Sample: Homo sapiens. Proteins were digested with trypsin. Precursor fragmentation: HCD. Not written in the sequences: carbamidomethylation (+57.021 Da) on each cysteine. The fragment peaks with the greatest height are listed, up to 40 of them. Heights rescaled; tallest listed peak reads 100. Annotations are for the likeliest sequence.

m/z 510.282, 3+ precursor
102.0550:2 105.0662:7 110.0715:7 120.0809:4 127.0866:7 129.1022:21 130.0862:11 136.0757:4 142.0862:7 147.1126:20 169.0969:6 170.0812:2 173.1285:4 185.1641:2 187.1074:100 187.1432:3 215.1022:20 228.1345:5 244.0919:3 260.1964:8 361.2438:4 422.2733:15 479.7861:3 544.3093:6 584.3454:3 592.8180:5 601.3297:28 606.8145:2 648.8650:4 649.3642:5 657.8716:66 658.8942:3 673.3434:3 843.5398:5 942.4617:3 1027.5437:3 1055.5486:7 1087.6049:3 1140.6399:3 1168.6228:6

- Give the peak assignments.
  imm. E	102.06
y1-H2O	129.10
y1-NH3	130.09
y1	147.11
a2	187.11
b2	215.10
internal LN	228.13
internal NE	244.09
y2	260.20
y3	361.24
y7^2	422.27
y8^2	479.79
y9^2	544.31
y10-NH3^2	592.82
y10^2	601.33
y11-H2O^2	648.87
y11-NH3^2	649.36
y11^2	657.87
y7	843.54
y9	1087.60

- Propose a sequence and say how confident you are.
  DVLNEDVRNLTLK (prob. 0.99)

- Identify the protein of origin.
  Rho-associated protein kinase 2 (ROCK2, O75116), residues 783 to 795.

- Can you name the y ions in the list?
  y1, y2, y3, y7, y8, y9, y10 and y11.